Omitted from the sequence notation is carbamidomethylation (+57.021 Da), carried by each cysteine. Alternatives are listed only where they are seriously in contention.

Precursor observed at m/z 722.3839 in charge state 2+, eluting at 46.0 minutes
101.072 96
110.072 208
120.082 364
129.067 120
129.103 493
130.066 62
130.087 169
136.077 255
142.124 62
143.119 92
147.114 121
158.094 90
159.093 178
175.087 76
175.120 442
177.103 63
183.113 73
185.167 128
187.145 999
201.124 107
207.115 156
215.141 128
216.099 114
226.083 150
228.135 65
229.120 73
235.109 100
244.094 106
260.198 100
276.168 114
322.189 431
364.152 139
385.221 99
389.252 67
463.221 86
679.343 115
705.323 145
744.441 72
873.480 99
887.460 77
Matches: not identified

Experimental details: The sample is from Homo sapiens. Sample details: strain: MDA-MB-231; material: conditioned medium (secretome); health: breast cancer; time: 48 h conditioning. Protease for the digest: trypsin. These spectra were measured on Q Exactive HF.